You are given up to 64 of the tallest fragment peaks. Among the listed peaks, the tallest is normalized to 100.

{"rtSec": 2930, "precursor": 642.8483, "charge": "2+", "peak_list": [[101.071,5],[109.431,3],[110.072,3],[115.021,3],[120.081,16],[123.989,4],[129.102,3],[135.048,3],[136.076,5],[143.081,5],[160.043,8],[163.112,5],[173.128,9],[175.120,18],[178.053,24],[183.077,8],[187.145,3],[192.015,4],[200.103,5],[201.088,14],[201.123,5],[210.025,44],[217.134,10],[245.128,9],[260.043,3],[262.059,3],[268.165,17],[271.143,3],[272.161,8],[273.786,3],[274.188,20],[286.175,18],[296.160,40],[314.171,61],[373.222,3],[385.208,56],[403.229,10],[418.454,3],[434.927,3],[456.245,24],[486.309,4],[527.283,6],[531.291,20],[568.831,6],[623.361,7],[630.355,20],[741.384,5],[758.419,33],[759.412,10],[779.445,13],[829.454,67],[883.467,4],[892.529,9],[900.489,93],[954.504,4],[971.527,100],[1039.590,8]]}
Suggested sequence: [+42.0106]-ASIAAAQVQEVR
Match confidence: about even
Next best: [+42.0106]-ASLAAAQVQEVR, about even
I/L variants: identical fragment masses.
Precursor neutral mass: 1283.682 Da
Peak assignments under the best match: 101.071 Q immonium; 143.081 int AA; 173.128 int SI-28; 175.120 y1; 183.077 b2-18; 200.103 int AQ; 201.088 b2; 201.123 int SI; 272.161 int SIA; 274.188 y2; 286.175 a3; 296.160 b3-18; 314.171 b3; 385.208 b4; 403.229 y3; 456.245 b5; 527.283 b6; 531.291 y4; 630.355 y5; 741.384 y6-17; 758.419 y6; 829.454 y7; 883.467 y8-17; 900.489 y8; 954.504 y9-17; 971.527 y9

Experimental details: Proteolysis: trypsin. Instrument: Q Exactive, HCD.